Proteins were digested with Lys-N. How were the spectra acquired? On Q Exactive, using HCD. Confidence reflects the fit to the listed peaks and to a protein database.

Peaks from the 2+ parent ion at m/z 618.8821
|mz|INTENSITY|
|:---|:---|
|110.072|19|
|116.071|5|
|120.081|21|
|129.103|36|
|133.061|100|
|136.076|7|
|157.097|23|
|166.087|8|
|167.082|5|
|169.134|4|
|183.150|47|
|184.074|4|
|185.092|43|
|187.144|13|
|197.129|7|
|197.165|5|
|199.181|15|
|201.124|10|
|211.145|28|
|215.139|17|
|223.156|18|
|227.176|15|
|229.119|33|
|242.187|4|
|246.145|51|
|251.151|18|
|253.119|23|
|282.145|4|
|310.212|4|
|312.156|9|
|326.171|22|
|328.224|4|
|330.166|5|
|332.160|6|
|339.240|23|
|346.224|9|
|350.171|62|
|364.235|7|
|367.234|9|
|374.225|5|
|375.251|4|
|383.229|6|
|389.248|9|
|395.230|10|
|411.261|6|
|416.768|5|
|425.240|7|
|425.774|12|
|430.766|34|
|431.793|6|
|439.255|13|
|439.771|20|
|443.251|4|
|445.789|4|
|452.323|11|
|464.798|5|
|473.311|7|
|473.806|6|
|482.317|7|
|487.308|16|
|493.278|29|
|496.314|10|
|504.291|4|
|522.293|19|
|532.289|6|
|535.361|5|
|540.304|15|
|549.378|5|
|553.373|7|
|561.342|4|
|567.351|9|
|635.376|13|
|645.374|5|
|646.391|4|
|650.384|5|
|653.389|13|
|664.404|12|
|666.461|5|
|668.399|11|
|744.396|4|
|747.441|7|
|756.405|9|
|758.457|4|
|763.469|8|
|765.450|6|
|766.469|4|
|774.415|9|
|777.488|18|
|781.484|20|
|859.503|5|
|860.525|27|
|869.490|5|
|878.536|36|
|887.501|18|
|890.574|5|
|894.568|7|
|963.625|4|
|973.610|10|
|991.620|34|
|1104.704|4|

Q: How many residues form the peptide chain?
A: Length: 11 residues.

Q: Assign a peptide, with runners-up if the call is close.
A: PIKPIDLTLLN
Confidence: confident

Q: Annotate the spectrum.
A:
133.061,y1
183.150,a2
211.145,b2
229.119,y2-NH3
246.145,y2
310.212,internal LTL-H2O
312.156,internal DLT-H2O
326.171,internal PID
328.224,internal LTL
330.166,internal DLT
339.240,b3
389.248,b7(2+)
430.766,b8-H2O(2+)
439.255,internal PIDL
439.771,b8(2+)
443.251,y4-NH3
452.323,internal IKPI
487.308,b9-H2O(2+)
496.314,b9(2+)
540.304,internal PIDLT
549.378,b5
646.391,b6-H2O
653.389,internal PIDLTL
664.404,b6
777.488,b7
860.525,b8-H2O
878.536,b8
963.625,a9
973.610,b9-H2O
991.620,b9
1104.704,b10

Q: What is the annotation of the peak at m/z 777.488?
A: The signal at m/z 777.488 is annotated b7: the first 7 residues (PIKPIDL), charge 1+.